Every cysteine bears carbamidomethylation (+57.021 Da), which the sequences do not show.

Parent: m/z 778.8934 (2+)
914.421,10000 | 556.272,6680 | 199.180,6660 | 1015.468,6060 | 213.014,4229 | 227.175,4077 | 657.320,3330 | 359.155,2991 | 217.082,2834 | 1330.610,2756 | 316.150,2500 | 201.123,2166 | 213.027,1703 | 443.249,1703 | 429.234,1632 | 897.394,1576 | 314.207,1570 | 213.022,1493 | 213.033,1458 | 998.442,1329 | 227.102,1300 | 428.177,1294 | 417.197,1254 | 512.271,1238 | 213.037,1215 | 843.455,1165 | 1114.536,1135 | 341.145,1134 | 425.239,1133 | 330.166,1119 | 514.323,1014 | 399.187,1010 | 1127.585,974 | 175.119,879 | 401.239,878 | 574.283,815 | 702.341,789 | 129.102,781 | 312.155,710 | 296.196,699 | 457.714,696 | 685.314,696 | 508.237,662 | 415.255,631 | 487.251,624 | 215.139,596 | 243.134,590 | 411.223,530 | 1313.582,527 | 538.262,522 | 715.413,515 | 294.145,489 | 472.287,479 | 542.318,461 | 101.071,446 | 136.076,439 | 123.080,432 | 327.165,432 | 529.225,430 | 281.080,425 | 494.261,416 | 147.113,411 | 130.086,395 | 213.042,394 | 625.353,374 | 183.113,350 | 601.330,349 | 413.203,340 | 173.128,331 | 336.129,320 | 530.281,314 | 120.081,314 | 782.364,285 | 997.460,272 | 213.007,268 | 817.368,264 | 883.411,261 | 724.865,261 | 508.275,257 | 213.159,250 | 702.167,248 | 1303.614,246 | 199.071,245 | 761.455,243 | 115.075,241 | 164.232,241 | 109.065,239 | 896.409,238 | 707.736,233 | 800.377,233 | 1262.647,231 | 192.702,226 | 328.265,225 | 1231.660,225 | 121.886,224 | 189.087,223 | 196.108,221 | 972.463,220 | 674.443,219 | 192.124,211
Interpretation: ILSEVTPDQSKPEN - 0.99
Mass error: -0.5 ppm; Bonds covered: 10 of 13; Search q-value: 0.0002; Source protein: Protein Mis18-beta (OIP5, O43482); Observed mass: 1555.772 Da
Fragment matches: 914.42 y8, 556.27 y5-H2O, 199.18 a2, 1015.47 y9, 227.18 b2, 359.16 y3, 217.08 int(SE), 1330.61 y12, 316.15 int(SEV), 201.12 int(LS), 443.25 b4, 429.23 int(LSEV), 897.39 y8-NH3, 314.21 b3, 998.44 y9-NH3, 227.10 int(PE), 428.18 int(PDQS), 417.20 int(SEVT), 1114.54 y10, 341.15 y3-H2O, 425.24 b4-H2O, 330.17 int(LSE), 514.32 a5, 574.28 y5, 702.34 y6, 312.16 int(LSE-H2O), 296.20 b3-H2O, 457.71 y8++, 685.31 y6-NH3, 508.24 y9++, 415.26 a4, 487.25 y4, 1313.58 y12-NH3, 542.32 b5, 101.07 imm. Q, 625.35 b6-H2O, 183.11 int(LS-H2O), 413.20 int(VTPD), 173.13 int(LS-CO), 997.46 y9-H2O, 817.37 y7, 199.07 int(SE-H2O), 896.41 y8-H2O, 189.09 int(SE-CO)

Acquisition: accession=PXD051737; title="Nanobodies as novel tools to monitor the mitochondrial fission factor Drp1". This sample is of Homo sapiens origin. Protease: trypsin. MS/MS acquired on Q Exactive HF. Fragments with a clear isotope pattern were recalculated as singly charged ions.